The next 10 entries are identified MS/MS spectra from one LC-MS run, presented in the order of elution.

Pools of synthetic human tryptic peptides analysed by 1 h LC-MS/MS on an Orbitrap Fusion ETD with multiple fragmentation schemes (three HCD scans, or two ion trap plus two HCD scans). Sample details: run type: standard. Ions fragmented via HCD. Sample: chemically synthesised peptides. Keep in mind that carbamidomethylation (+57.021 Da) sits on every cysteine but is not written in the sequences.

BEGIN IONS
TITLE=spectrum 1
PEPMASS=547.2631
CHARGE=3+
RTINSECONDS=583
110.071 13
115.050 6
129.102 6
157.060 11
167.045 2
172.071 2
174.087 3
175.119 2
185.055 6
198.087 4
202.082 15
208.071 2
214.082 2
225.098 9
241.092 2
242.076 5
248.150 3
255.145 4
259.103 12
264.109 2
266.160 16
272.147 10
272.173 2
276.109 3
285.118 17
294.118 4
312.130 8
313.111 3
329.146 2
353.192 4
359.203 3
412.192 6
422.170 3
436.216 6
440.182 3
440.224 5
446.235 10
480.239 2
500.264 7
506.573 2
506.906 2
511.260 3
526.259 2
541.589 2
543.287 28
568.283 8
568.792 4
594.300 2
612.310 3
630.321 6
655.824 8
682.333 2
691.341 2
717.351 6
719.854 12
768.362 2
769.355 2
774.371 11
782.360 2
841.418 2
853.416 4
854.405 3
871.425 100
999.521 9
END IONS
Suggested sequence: SNGASSHKPGSSPSSPR 0.99
Precursor mass error: -2.2 ppm
Matched intensity: 79%
Bonds covered: 15 of 16
Assignments:
- y9, 871.43
- y5, 543.29
- internal-HK, 266.16
- b2, 202.08
- imm. H, 110.07
- y15++, 719.85
- b3, 259.10
- y8, 774.37
- y5++, 272.15
- y4, 446.24
- internal-SH, 225.10
- y10, 999.52
- b4-H2O, 312.13
- y13++, 655.82
- y10++, 500.26
- y6, 630.32
- b2-NH3, 185.06
- y9++, 436.22
- y7, 717.35
- internal-SSHK, 440.22
- b3-NH3, 242.08
- internal-SHK, 353.19
- y2-NH3, 255.15
- y9-H2O, 853.42
- y11++, 568.79
- y12++, 612.31
- y9-NH3, 854.41
- a2, 174.09
- b4-NH3, 313.11
- y3, 359.20
- y14++, 691.34
- y2, 272.17
- internal-PGSS, 329.15
- y15+++, 480.24
- y5-NH3, 526.26
- b3-H2O, 241.09
- precursor-NH3+++, 541.59
- internal-NG, 172.07
- y1, 175.12
- b8, 769.36
- y16-NH3++, 768.36
- y14-H2O++, 682.33

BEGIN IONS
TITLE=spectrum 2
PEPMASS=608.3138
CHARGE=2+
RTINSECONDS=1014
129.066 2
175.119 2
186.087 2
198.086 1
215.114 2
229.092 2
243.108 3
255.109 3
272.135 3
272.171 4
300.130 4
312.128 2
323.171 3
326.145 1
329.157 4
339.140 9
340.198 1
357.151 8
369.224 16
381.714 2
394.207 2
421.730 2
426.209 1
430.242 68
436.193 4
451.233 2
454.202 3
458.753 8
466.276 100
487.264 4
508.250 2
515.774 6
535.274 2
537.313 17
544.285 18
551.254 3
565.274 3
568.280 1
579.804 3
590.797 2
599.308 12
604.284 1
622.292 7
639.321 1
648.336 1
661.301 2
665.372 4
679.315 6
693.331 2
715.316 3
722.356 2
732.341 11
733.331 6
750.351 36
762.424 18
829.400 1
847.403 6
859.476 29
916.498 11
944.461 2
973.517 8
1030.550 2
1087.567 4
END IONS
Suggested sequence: GAGGGGPPQAPPPR 0.99
Precursor mass error: -2.1 ppm
Matched intensity: 93%
Bonds covered: 13 of 13
Assignments:
- y4, 466.28
- y8++, 430.24
- b10, 750.35
- y8, 859.48
- y7, 762.42
- y12++, 544.29
- y5, 537.31
- y3, 369.22
- precursor-H2O++, 599.31
- b10-H2O, 732.34
- y9, 916.50
- b6-H2O, 339.14
- y10, 973.52
- y9++, 458.75
- b6, 357.15
- b10-NH3, 733.33
- y11++, 515.77
- b9, 679.32
- b11, 847.40
- a6, 329.16
- b5, 300.13
- b7-H2O, 436.19
- y10++, 487.26
- y12, 1087.57
- y2, 272.17
- y6, 665.37
- b4, 243.11
- a5, 272.14
- b7, 454.20
- internal-PPQ, 323.17
- y13++, 579.80
- b8, 551.25
- y7++, 381.71
- b9-H2O, 661.30
- a10, 722.36
- b2, 129.07
- internal-PPQA, 394.21
- a4, 215.11
- b12, 944.46
- y1, 175.12
- b3, 186.09
- internal-GGGG, 229.09
- y8-NH3++, 421.73
- a7, 426.21
- b11-H2O, 829.40

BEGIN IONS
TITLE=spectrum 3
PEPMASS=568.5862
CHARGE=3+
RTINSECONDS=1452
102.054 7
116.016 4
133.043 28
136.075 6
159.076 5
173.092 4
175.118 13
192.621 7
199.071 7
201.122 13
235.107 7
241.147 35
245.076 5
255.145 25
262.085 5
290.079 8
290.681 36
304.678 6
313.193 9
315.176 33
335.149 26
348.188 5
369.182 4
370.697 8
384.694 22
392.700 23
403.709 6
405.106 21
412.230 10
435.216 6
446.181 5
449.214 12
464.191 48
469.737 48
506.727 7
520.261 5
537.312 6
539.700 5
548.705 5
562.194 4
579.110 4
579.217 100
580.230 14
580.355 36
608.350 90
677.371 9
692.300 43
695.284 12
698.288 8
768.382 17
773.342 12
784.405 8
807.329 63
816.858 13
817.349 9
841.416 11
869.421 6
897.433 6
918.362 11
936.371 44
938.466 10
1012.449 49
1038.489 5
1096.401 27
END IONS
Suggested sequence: ASRPPVCEDIDECR 0.99
Precursor mass error: -2.1 ppm
Matched intensity: 72%
Bonds covered: 13 of 13
Assignments:
- y4, 579.22
- b6, 608.35
- y6, 807.33
- b9, 1012.45
- y3, 464.19
- y7, 936.37
- y5, 692.30
- a6, 580.36
- b3, 315.18
- imm. C(cam), 133.04
- y8, 1096.40
- y2, 335.15
- b5++, 255.15
- b7++, 384.69
- internal-CED, 405.11
- b7, 768.38
- y13++, 816.86
- y1, 175.12
- y12++, 773.34
- b8++, 449.21
- y11++, 695.28
- y7-H2O, 918.36
- b4, 412.23
- internal-CE, 290.08
- b9++, 506.73
- imm. E, 102.05
- b8, 897.43
- b6++, 304.68
- internal-CE-CO, 262.09
- b2, 159.08
- internal-ED, 245.08
- y8-H2O++, 539.70
- y8++, 548.71
- y3-H2O, 446.18
- y4-NH3, 562.19

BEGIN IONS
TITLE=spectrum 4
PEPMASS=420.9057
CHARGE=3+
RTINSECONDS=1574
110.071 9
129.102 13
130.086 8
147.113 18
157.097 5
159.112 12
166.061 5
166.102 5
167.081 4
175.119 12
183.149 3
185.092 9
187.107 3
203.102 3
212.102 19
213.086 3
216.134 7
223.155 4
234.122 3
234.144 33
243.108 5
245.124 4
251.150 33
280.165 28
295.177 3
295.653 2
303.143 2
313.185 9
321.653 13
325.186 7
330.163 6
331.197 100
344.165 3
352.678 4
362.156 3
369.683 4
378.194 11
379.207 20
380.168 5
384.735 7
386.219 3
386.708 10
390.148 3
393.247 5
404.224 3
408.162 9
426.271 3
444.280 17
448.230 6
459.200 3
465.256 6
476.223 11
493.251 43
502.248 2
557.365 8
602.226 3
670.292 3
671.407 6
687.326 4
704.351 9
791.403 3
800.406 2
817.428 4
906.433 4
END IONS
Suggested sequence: LHQNPNLLPSK 0.99
Precursor mass error: -2.7 ppm
Matched intensity: 72%
Bonds covered: 9 of 10
Assignments:
- y3, 331.20
- b4, 493.25
- b2, 251.15
- y2, 234.14
- b3, 379.21
- internal-NP, 212.10
- y1, 147.11
- y4, 444.28
- y1-H2O, 129.10
- b4-NH3, 476.22
- y3-H2O, 313.19
- b6, 704.35
- imm. H, 110.07
- internal-PS, 185.09
- y1-NH3, 130.09
- y5, 557.37
- y7++, 384.74
- y2-H2O, 216.13
- internal-PNL, 325.19
- y6, 671.41
- a4, 465.26
- y3++, 166.10
- y3-H2O++, 157.10
- internal-HQN, 380.17
- internal-QN, 243.11
- b6-NH3, 687.33
- b7, 817.43
- a2, 223.16
- internal-PS-H2O, 167.08
- b6++, 352.68
- y4-H2O, 426.27
- b6-NH3++, 344.17
- b5++, 295.65
- b7-NH3, 800.41

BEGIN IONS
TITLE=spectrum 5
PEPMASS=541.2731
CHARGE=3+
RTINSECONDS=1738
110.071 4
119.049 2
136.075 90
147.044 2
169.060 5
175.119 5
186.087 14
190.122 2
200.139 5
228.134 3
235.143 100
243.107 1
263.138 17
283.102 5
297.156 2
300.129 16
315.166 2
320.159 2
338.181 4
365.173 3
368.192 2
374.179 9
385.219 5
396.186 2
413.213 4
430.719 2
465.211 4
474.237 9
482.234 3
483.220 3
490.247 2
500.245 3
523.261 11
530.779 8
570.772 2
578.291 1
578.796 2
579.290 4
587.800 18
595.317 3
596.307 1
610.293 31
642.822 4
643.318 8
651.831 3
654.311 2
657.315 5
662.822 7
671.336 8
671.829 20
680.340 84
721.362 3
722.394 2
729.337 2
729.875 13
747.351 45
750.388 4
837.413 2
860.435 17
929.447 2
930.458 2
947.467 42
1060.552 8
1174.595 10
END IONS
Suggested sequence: YVGQNLSIHSGQYR 0.99
Precursor mass error: -2.1 ppm
Matched intensity: 89%
Bonds covered: 12 of 13
Assignments:
- a2, 235.14
- imm. Y, 136.08
- y12++, 680.34
- y6, 747.35
- y8, 947.47
- y5, 610.29
- y12-NH3++, 671.83
- y10++, 587.80
- y7, 860.44
- b2, 263.14
- internal-GQN, 300.13
- internal-GQ, 186.09
- y13++, 729.88
- y4, 523.26
- y10, 1174.60
- y8++, 474.24
- y6++, 374.18
- y9, 1060.55
- y9++, 530.78
- y12-H2O++, 671.34
- y11-NH3++, 643.32
- internal-NL-CO, 200.14
- y1, 175.12
- internal-GQNL, 413.21
- y10-NH3++, 579.29
- y2, 338.18
- b12++, 642.82
- imm. H, 110.07
- internal-NL, 228.13
- y13-NH3++, 721.36
- y11++, 651.83
- y6-H2O++, 365.17
- y7++, 430.72
- internal-NLS-H2O, 297.16
- b3, 320.16
- internal-NLS, 315.17
- y6-H2O, 729.34
- internal-QN, 243.11

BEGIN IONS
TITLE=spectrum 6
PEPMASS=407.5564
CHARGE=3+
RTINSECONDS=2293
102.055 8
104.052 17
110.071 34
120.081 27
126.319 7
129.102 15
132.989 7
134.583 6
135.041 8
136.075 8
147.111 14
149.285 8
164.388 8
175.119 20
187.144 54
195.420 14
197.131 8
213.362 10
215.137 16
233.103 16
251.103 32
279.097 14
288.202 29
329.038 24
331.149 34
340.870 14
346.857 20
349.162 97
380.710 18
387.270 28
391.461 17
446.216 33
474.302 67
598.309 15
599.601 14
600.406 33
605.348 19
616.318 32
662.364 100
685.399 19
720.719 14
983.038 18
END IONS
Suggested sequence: HPNPLGMSVLR 0.99
Precursor mass error: -1.8 ppm
Matched intensity: 53%
Bonds covered: 8 of 10
Assignments:
- y6, 662.36
- b3, 349.16
- y4, 474.30
- imm. H, 110.07
- b3-H2O, 331.15
- b4, 446.22
- b6, 616.32
- y2, 288.20
- y3, 387.27
- y1, 175.12
- y5, 605.35
- imm. M, 104.05
- b6-H2O, 598.31

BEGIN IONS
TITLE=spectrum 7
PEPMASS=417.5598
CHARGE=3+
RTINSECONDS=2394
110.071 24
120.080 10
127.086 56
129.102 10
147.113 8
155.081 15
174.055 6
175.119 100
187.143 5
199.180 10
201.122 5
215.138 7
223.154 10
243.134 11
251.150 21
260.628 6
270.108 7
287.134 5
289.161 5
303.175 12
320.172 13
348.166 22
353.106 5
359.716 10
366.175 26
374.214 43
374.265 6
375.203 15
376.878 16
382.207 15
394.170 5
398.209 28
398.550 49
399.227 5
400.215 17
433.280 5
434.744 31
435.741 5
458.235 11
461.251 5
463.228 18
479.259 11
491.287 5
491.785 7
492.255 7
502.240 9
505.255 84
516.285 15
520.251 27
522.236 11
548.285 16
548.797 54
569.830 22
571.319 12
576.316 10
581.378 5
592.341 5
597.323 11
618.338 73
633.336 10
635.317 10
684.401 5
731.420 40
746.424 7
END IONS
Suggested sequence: GPDLHILMAQR 0.99
Precursor mass error: -2.0 ppm
Matched intensity: 68%
Bonds covered: 10 of 10
Assignments:
- y1, 175.12
- y4, 505.26
- y5, 618.34
- a2, 127.09
- y9++, 548.80
- y10+++, 398.55
- y3, 374.21
- y6, 731.42
- y7++, 434.74
- b5, 520.25
- internal-DLH, 366.18
- imm. H, 110.07
- internal-LH, 251.15
- internal-PDLH, 463.23
- b2, 155.08
- y2, 303.18
- internal-DLHI, 479.26
- y10++, 597.32
- internal-LH-CO, 223.15
- b6, 633.34
- internal-PDLHI, 576.32
- b5-H2O, 502.24
- a5, 492.26
- b7, 746.42
- b3, 270.11
- y8++ isotope, 491.79
- b5++, 260.63
- y8++, 491.29

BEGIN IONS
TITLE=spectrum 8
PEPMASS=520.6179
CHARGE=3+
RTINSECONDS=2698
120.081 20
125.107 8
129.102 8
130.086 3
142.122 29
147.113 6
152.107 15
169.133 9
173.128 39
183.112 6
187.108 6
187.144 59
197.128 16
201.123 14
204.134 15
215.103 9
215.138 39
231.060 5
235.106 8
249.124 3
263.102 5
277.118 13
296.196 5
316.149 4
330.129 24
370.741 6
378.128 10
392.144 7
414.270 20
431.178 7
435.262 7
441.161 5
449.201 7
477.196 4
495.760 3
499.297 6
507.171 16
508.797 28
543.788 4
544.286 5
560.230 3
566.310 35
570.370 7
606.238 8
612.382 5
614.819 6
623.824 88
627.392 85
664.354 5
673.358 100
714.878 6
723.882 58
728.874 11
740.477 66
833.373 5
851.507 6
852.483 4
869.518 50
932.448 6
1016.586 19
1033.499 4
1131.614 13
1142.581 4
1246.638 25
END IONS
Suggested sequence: LTVDDFEIGRPLGK 0.99
Precursor mass error: -2.3 ppm
Matched intensity: 87%
Bonds covered: 12 of 13
Assignments:
- y12++, 673.36
- y11++, 623.82
- y6, 627.39
- y7, 740.48
- a2, 187.14
- y13++, 723.88
- y8, 869.52
- b2, 215.14
- internal-TV-CO, 173.13
- y10++, 566.31
- y9++, 508.80
- y11, 1246.64
- internal-VDD, 330.13
- imm. F, 120.08
- y4, 414.27
- y9, 1016.59
- internal-DDFE, 507.17
- b2-H2O, 197.13
- y2, 204.13
- internal-TV, 201.12
- y10, 1131.61
- internal-FE, 277.12
- internal-DDF, 378.13
- internal-VD, 215.10
- y1-H2O, 129.10
- internal-DF-CO, 235.11
- internal-DFE, 392.14
- y8++, 435.26
- y5, 570.37
- internal-TVDD, 431.18
- y13-H2O++, 714.88
- y11-H2O++, 614.82
- y8-H2O, 851.51
- internal-TV-H2O, 183.11
- y7++, 370.74
- y1, 147.11
- y2-NH3, 187.11
- b3-H2O, 296.20
- internal-DF, 263.10
- y12-H2O++, 664.35
- internal-DD, 231.06
- internal-VDDF, 477.20
- internal-TVD, 316.15
- y1-NH3, 130.09
- internal-FE-CO, 249.12

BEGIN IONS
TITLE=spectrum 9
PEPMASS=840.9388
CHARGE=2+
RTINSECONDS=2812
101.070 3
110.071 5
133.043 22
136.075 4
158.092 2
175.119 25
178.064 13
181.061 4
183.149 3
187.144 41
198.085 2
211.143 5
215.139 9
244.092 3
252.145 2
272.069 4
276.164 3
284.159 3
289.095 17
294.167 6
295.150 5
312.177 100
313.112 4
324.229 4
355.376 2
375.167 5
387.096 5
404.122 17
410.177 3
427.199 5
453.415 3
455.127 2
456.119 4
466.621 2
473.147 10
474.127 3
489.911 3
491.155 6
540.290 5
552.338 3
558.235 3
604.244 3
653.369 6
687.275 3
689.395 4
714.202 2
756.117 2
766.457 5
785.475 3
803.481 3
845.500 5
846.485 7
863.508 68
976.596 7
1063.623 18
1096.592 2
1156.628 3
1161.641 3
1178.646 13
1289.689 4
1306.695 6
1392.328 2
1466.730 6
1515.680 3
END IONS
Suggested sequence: TICQDSLPLLLDHR 0.99
Precursor mass error: -2.0 ppm
Matched intensity: 82%
Bonds covered: 12 of 13
Assignments:
- y2, 312.18
- y7, 863.51
- a2, 187.14
- y1, 175.12
- imm. C(cam), 133.04
- y9, 1063.62
- internal-CQD, 404.12
- internal-CQ, 289.10
- y10, 1178.65
- b2, 215.14
- y8, 976.60
- y7-NH3, 846.49
- y5, 653.37
- internal-CQDS, 491.16
- y12, 1466.73
- y11, 1306.70
- y2-H2O, 294.17
- y6, 766.46
- y7-H2O, 845.50
- y4, 540.29
- imm. H, 110.07
- y3, 427.20
- b3, 375.17
- y2-NH3, 295.15
- internal-LP, 211.14
- internal-LPL, 324.23
- y11-NH3, 1289.69
- internal-PLLLDH, 689.40
- internal-PLLLD, 552.34
- y3-NH3, 410.18
- internal-LP-CO, 183.15
- y10-NH3, 1161.64
- internal-QD, 244.09
- b6-H2O, 687.28
- imm. Q, 101.07
- y1-NH3, 158.09

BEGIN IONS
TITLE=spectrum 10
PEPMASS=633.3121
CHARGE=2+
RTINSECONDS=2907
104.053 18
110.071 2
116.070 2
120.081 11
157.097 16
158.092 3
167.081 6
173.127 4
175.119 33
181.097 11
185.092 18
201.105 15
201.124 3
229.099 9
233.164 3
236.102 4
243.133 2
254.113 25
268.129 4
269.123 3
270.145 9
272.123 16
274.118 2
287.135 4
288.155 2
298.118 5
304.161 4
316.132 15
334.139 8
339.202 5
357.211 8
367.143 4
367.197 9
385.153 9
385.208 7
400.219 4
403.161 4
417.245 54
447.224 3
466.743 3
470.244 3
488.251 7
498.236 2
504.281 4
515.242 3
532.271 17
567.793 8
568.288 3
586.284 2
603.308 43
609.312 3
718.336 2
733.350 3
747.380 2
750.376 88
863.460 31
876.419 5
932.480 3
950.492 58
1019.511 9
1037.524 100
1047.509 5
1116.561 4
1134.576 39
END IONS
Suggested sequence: MPSSLFADLER 0.99
Precursor mass error: -2.0 ppm
Matched intensity: 89%
Bonds covered: 10 of 10
Assignments:
- y9, 1037.52
- y6, 750.38
- y8, 950.49
- y3, 417.25
- y5, 603.31
- y10, 1134.58
- y1, 175.12
- y7, 863.46
- internal-PSS-H2O, 254.11
- imm. M, 104.05
- internal-PS, 185.09
- y4, 532.27
- internal-PS-CO, 157.10
- internal-PSS, 272.12
- a2, 201.11
- b3, 316.13
- imm. F, 120.08
- b4-H2O, 385.15
- b2, 229.10
- internal-SSL-H2O, 270.15
- y9-H2O, 1019.51
- internal-FAD, 334.14
- y10++, 567.79
- internal-PSSL, 385.21
- internal-PS-H2O, 167.08
- b3-H2O, 298.12
- y2-NH3, 287.14
- b4, 403.16
- y2, 304.16
- internal-SL-CO, 173.13
- y10-H2O, 1116.56
- y3-NH3, 400.22
- y6-NH3, 733.35
- y8-H2O, 932.48
- y4-NH3, 515.24
- internal-LFAD, 447.22
- y1-NH3, 158.09
- internal-SL, 201.12
- y8-H2O++, 466.74
- b5-H2O, 498.24
- internal-LE, 243.13
- y5-NH3, 586.28
- internal-SSL, 288.16